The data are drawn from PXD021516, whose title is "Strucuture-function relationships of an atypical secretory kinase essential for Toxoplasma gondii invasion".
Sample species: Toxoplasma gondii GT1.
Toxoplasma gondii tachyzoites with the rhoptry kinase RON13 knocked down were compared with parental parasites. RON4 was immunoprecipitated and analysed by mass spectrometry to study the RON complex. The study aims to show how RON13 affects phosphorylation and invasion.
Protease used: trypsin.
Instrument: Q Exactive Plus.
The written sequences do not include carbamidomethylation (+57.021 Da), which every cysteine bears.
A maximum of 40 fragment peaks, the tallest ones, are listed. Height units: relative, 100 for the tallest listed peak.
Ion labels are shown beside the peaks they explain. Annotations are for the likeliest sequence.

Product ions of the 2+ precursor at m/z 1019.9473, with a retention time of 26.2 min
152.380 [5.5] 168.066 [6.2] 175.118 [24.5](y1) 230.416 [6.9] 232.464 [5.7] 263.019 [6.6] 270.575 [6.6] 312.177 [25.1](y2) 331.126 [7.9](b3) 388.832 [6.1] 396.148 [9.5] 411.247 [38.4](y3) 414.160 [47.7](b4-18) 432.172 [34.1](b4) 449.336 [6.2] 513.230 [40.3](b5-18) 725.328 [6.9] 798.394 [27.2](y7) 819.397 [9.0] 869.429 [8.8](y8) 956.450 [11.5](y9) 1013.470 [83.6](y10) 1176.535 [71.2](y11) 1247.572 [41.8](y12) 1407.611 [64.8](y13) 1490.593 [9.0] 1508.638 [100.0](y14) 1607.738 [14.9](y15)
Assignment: DSQTVTCAYGSASNADVHR
Confidence: 0.99
Close rivals: n/a
Modified residues: only the fixed ones
Calculated mass: 2037.8810 Da
Bonds covered: 13 of 18
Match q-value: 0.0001
Source protein: SAG-related sequence SRS51 (TGGT1_308840, S7W107)
Protein positions: 208-226
Taxon: Toxoplasma gondii
Observed mass: 2037.880 Da
Residues the ladder does not order: D1-Q3, S13-D16